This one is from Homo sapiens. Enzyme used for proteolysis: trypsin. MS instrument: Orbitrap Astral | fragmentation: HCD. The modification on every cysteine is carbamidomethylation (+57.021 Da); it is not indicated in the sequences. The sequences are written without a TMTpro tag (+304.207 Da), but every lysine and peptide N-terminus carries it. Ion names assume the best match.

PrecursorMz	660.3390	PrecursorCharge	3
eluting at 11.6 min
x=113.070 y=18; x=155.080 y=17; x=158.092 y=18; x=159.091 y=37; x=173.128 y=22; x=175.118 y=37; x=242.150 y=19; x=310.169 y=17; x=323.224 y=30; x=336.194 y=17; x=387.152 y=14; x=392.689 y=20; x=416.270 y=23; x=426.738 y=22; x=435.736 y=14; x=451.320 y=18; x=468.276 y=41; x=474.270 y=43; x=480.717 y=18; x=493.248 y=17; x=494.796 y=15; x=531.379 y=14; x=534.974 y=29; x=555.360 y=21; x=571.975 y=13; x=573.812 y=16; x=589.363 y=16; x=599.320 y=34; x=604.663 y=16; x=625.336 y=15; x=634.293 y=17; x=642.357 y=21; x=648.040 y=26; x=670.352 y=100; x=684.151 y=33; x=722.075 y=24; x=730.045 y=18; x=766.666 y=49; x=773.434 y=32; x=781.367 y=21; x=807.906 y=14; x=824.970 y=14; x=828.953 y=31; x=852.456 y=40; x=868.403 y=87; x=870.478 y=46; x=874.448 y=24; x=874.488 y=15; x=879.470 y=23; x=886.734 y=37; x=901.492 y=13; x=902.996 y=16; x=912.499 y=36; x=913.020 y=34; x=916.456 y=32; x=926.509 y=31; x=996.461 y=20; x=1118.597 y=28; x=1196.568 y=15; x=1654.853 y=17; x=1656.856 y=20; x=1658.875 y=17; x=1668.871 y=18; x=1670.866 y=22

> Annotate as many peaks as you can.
[(175.118, "y1+"), (474.270, "y4+"), (634.293, "y5+"), (781.367, "y6+"), (868.403, "y7+"), (996.461, "y8+"), (1196.568, "y10+"), (468.276, "b1+"), (599.320, "b2+"), (670.352, "b3+"), (870.478, "b5+"), (158.092, "y1-NH3+"), (852.456, "b5-H2O+"), (642.357, "a3+")]

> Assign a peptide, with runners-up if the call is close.
YMALSLQSFCPTTR, 99%

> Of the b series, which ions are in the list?
b1, b2, b3 and b5.

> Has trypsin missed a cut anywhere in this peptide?
There are none.

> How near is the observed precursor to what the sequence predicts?
m/z calculated: 660.3398. Resulting error: -1.3 ppm.

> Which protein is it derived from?
AMP deaminase 2 (AMPD2, Q01433), residues 200 to 213.